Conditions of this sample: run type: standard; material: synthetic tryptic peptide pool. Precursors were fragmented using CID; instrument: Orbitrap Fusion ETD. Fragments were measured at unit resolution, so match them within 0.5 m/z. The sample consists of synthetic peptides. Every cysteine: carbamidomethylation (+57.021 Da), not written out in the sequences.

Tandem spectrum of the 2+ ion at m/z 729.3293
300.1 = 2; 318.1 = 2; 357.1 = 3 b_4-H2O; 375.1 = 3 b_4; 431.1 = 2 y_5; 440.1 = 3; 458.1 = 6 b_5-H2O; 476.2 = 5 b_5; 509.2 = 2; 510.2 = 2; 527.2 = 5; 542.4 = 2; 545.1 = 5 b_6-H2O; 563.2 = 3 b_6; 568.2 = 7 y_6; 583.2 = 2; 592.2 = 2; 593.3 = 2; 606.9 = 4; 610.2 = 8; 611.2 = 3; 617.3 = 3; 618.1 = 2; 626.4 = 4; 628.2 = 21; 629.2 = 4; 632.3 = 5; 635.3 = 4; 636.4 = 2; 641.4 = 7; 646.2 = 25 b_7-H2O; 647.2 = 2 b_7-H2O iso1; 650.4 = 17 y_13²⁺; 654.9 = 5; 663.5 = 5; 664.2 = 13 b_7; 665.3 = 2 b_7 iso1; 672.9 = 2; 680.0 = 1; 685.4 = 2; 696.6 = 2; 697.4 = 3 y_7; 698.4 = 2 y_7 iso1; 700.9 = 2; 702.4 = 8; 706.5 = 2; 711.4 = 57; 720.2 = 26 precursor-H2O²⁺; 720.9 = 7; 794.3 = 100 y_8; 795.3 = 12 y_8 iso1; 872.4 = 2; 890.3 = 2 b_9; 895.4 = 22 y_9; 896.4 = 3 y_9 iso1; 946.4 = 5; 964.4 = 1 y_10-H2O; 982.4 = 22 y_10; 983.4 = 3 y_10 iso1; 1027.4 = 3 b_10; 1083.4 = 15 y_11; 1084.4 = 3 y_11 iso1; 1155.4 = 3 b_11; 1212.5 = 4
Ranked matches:
  SASETSTPEHQGGGL	near certain
Mods: none
Elemental formula: C58H92N18O26
Error: +0.7 ppm
Backbone bonds with an ion: 9 of 14
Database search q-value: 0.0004
Neutral mass: 1456.644 Da
Cleavage: one end was not made by the enzyme
Residues the ladder does not order: S1-A2, S3-E4, G12-L15